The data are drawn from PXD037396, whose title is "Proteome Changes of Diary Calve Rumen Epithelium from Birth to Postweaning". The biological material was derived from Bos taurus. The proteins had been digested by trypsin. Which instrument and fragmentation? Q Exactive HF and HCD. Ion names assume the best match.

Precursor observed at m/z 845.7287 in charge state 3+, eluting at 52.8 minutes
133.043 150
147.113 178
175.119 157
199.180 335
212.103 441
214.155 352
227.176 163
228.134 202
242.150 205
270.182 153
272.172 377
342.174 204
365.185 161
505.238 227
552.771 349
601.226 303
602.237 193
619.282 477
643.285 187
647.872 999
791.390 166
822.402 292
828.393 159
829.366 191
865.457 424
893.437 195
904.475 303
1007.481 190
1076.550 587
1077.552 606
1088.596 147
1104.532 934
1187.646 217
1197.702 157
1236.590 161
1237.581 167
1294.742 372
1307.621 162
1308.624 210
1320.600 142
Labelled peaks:
175.119 y1 +R
272.172 y2 +P
865.457 y7
1076.550 y9 +PN
1236.590 y10 +C[Carbamidomethyl]
1307.621 y11 +A
242.150 b2 +QI
214.155 a2
601.226 int PC[Carbamidomethyl]DLD
133.043 Imm-C(cam)
1077.552 y9 13C
1308.624 y11 13C
Proposed sequence: QIPC[Carbamidomethyl]DLDVEGTAC[Carbamidomethyl]PNPFSYVPR (highly likely)
Modifications: carbamidomethylation on C4 and carbamidomethylation on C13; Elemental formula: C110H167N29O36S2; Backbone bonds with an ion: 7 of 21; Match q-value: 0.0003; Protein's organism: Bos taurus